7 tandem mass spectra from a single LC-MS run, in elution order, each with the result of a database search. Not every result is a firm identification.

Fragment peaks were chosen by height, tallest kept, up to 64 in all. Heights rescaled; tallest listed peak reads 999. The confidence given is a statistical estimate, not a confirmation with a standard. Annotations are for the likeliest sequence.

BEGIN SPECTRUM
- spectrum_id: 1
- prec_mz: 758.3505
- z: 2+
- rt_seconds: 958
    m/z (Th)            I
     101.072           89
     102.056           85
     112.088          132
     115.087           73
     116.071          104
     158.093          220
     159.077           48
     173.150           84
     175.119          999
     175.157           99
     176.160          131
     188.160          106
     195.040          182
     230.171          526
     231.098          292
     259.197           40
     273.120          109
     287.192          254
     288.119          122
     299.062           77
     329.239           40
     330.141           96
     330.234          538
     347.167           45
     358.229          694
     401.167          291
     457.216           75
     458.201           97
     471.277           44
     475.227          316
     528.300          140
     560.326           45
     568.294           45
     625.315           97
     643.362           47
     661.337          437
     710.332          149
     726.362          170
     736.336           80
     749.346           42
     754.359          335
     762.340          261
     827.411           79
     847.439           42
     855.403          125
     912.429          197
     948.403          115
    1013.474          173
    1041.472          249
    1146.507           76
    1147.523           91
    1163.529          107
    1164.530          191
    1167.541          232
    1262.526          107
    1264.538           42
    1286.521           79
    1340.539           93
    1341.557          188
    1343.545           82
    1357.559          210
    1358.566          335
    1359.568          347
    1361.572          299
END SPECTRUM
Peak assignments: 102.056 [immonium E], 112.088 [immonium R-NH3], 158.093 [y1-NH3], 175.119 [y1], 230.171 [intact tag], 273.120 [y6-NH3²⁺], 288.119 [internal AES], 457.216 [y5-H2O], 458.201 [y5-NH3], 475.227 [y5], 625.315 [b3], 726.362 [a4], 749.346 [parent-H2O²⁺], 754.359 [b4], 762.340 [y8], 1013.474 [a7], 1041.472 [b7]
Shortlist:
* (+229.16)-EHEEAESGEGGR (prob. 90%)
Molecular formula: C57[13C]4H95N18[15N]O26
Precursor error: +4.2 ppm
Source protein: Solute carrier family 12 member 4 (Slc12a4, Q9JIS8)
Species: Mus musculus
Observed mass: 1514.686 Da
Residues whose order the peaks leave open: E1-E3, A5-S7, G8-G11

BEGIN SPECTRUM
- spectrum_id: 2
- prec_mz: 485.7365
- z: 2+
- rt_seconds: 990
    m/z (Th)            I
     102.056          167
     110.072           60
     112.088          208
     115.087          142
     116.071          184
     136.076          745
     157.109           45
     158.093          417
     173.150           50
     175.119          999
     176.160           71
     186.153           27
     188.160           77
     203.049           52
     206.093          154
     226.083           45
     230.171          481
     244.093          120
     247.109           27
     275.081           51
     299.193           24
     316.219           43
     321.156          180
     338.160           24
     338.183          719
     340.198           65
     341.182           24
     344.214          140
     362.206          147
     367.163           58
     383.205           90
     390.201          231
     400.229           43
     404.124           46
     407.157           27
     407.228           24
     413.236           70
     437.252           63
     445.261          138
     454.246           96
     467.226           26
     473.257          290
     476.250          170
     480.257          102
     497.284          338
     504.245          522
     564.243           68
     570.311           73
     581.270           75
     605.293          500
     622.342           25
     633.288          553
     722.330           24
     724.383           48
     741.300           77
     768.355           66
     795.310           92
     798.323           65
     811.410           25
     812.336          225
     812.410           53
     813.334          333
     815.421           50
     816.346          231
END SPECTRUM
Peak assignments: 112.088 [immonium R-NH3], 136.076 [immonium Y], 157.109 [y1-H2O], 158.093 [y1-NH3], 175.119 [y1], 321.156 [y2-NH3], 338.183 [y2], 480.257 [y4], 605.293 [a6], 633.288 [b6]
Shortlist:
* (+42.01)-M(+15.99)LSTAAYR (prob. 80%)
* something unlisted (prob. 20%)
Observed mass: 969.458 Da

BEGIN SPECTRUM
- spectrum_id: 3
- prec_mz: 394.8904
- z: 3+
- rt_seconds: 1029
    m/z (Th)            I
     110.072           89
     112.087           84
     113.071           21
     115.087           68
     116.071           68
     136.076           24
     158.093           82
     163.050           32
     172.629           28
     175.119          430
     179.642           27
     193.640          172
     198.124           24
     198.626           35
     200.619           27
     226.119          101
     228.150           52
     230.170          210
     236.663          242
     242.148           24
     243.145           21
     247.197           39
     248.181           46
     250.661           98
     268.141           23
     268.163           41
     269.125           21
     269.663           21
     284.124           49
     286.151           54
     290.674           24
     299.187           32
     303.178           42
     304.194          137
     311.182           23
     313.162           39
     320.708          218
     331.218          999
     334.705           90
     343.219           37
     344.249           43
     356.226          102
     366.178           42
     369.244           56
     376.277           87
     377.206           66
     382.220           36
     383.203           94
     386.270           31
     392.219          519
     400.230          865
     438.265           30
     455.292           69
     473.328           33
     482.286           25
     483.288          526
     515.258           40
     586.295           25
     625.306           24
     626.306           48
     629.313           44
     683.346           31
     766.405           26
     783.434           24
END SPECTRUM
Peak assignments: 112.087 [immonium R-NH3], 158.093 [y1-NH3], 175.119 [y1], 193.640 [b1²⁺], 198.124 [internal PQ-CO], 200.619 [y3²⁺], 226.119 [internal PQ], 230.170 [intact tag], 242.148 [b2-NH3²⁺], 250.661 [b2²⁺], 284.124 [internal PAD], 286.151 [y2-NH3], 290.674 [b3-NH3²⁺], 299.187 [b3²⁺], 303.178 [y2], 334.705 [b4²⁺], 382.220 [y3-H2O], 383.203 [y3-NH3], 386.270 [b1], 392.219 [b5²⁺], 400.230 [y3], 483.288 [b2-NH3], 515.258 [y4], 586.295 [y5], 683.346 [y6], 766.405 [b5-NH3], 783.434 [b5]
Shortlist:
* (+229.16)-RNPADPQR (prob. 99%)
Molecular formula: C46[13C]4H84N17[15N]O15
Precursor error: +2.2 ppm
Source protein: EGF-containing fibulin-like extracellular matrix protein 1 (Efemp1, Q8BPB5)
Species: Mus musculus
Observed mass: 1181.649 Da
Residues whose order the peaks leave open: none

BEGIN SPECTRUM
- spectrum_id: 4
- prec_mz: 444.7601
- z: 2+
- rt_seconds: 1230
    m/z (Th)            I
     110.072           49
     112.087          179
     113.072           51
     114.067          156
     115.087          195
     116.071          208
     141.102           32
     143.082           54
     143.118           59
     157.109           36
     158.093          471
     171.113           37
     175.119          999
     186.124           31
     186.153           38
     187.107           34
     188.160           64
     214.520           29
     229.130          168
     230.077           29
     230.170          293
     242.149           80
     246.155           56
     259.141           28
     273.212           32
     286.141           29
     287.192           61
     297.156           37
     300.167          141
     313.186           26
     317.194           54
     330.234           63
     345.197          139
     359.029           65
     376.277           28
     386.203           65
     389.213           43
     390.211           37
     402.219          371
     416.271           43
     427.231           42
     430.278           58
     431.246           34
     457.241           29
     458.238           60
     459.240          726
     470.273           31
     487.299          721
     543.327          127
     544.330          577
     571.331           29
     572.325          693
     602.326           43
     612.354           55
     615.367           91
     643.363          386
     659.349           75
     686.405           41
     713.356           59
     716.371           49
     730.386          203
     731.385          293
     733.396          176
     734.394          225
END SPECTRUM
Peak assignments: 112.087 [immonium R-NH3], 115.087 [internal AA-CO], 143.082 [internal AA], 143.118 [internal GI-CO], 157.109 [y1-H2O], 158.093 [y1-NH3], 171.113 [internal GI], 175.119 [y1], 229.130 [y2-NH3], 230.170 [intact tag], 242.149 [internal GIA], 246.155 [y2], 286.141 [internal DGI], 287.192 [b1], 300.167 [y3-NH3], 313.186 [internal GIAA], 317.194 [y3], 402.219 [b2], 430.278 [y4], 431.246 [a3], 459.240 [b3], 470.273 [y5-NH3], 487.299 [y5], 544.330 [a4], 572.325 [b4], 602.326 [y6], 615.367 [a5], 643.363 [b5]
Shortlist:
* (+229.16)-GDGIAAR (prob. 99%)
Molecular formula: C34[13C]4H66N11[15N]O12
Precursor error: +3.2 ppm
Source protein: 2-oxoisovalerate dehydrogenase subunit alpha, mitochondrial (Bckdha, P50136)
Species: Mus musculus
Observed mass: 887.506 Da
Residues whose order the peaks leave open: none

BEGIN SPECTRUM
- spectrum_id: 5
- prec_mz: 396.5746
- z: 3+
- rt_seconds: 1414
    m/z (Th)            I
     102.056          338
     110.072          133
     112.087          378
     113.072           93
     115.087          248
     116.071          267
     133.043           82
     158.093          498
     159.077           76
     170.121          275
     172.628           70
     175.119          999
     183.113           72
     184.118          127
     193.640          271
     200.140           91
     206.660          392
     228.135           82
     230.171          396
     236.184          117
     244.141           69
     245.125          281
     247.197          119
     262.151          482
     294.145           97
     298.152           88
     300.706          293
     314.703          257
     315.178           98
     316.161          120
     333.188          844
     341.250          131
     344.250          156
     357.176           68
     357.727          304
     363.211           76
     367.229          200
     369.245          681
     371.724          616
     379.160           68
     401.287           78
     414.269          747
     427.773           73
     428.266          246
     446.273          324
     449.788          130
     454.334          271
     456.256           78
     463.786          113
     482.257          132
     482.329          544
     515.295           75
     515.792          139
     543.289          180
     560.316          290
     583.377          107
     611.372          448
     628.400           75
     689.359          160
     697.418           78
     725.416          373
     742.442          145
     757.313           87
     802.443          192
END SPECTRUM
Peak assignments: 102.056 [immonium E], 112.087 [immonium R-NH3], 158.093 [y1-NH3], 159.077 [internal AS], 175.119 [y1], 193.640 [b1²⁺], 200.140 [internal NL-CO], 228.135 [internal NL], 230.171 [intact tag], 244.141 [y2-H2O], 245.125 [y2-NH3], 262.151 [y2], 314.703 [b3²⁺], 315.178 [y3-H2O], 316.161 [y3-NH3], 333.188 [y3], 357.176 [internal LEN], 363.211 [b4-NH3²⁺], 371.724 [b4²⁺], 428.266 [b5²⁺], 446.273 [y4], 463.786 [b6²⁺], 482.329 [b2-NH3], 543.289 [y5-NH3], 560.316 [y5], 611.372 [b3-NH3], 628.400 [b3], 689.359 [y6], 725.416 [b4-NH3], 742.442 [b4], 802.443 [y7]
Shortlist:
* (+229.16)-RLENLASR (prob. 99%)
Molecular formula: C47[13C]4H91N16[15N]O15
Precursor error: +2.9 ppm
Source protein: Unconventional myosin-XVIIIa (Myo18a, Q9JMH9)
Species: Mus musculus
Observed mass: 1186.702 Da
Residues whose order the peaks leave open: none

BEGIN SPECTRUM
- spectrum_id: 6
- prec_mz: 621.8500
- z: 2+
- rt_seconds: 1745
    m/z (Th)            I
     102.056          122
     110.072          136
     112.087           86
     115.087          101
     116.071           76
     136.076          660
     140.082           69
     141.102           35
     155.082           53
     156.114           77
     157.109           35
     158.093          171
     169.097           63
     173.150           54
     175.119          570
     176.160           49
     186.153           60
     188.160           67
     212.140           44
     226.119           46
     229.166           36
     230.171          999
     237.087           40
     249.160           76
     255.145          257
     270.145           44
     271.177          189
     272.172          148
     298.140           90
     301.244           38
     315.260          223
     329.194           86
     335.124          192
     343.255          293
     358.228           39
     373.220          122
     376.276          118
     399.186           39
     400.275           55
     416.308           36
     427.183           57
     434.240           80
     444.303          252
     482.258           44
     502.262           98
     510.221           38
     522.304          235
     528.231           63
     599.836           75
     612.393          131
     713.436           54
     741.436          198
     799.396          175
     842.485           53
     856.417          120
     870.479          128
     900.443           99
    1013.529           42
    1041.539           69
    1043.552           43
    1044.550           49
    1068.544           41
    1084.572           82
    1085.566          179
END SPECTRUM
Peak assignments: 102.056 [immonium E], 112.087 [immonium R-NH3], 157.109 [y1-H2O], 158.093 [y1-NH3], 175.119 [y1], 230.171 [intact tag], 255.145 [y2-NH3], 270.145 [internal TPA], 272.172 [y2], 298.140 [internal PAE], 315.260 [a1], 343.255 [b1], 373.220 [y3], 399.186 [internal TPAE], 416.308 [a2], 427.183 [internal PAEE], 444.303 [b2], 502.262 [y4], 528.231 [internal PAEET], 612.393 [b4], 713.436 [a5], 741.436 [b5], 799.396 [y7], 842.485 [a6], 870.479 [b6], 900.443 [y8]
Shortlist:
* (+229.16)-ITPAEETPR (prob. 99%)
Molecular formula: C51[13C]4H92N13[15N]O18
Precursor error: +2.9 ppm
Source protein: Cholesin (Chlsn, Q9CXL3)
Species: Mus musculus
Observed mass: 1241.685 Da
Residues whose order the peaks leave open: P3-A4

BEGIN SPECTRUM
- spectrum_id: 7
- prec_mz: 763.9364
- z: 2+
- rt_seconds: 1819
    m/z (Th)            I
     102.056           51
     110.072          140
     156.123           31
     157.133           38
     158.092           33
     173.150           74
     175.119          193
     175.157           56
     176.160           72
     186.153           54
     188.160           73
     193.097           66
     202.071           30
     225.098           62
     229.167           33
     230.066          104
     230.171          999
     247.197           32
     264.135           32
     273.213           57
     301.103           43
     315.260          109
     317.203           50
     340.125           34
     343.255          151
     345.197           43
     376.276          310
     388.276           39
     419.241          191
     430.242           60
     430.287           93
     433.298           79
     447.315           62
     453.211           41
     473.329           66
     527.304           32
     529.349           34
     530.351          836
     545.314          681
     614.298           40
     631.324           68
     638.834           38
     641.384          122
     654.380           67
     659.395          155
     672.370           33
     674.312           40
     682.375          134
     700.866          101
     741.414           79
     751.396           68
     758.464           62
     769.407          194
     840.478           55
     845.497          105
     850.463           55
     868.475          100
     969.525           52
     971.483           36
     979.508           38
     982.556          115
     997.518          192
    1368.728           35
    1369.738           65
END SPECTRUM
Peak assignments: 102.056 [immonium E], 110.072 [immonium H], 225.098 [internal HS], 230.171 [intact tag], 315.260 [a1], 340.125 [internal SDH], 343.255 [b1], 376.276 [y1], 430.287 [b2], 433.298 [y2], 453.211 [internal HSVE], 527.304 [b3-H2O], 530.351 [y3], 545.314 [b3], 641.384 [y4-H2O], 654.380 [a4], 659.395 [y4], 682.375 [b4], 741.414 [a5], 751.396 [b5-H2O], 758.464 [y5], 769.407 [b5], 840.478 [a6], 845.497 [y6], 850.463 [b6-H2O], 868.475 [b6], 969.525 [a7], 979.508 [b7-H2O], 982.556 [y7], 997.518 [b7]
Shortlist:
* (+229.16)-LSDHSVEPGK(+229.16) (prob. 99%)
Molecular formula: C61[13C]8H113N15[15N]2O21
Precursor error: +5.0 ppm
Source protein: Titin (Ttn, A2ASS6)
Species: Mus musculus
Observed mass: 1525.858 Da
Residues whose order the peaks leave open: none

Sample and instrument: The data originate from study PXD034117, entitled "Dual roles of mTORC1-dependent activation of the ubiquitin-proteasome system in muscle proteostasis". The specimen is from Mus musculus. Recorded for this sample: material: skeletal muscle. Enzymatic digestion was performed using trypsin. For these measurements the instrument was Q Exactive HF.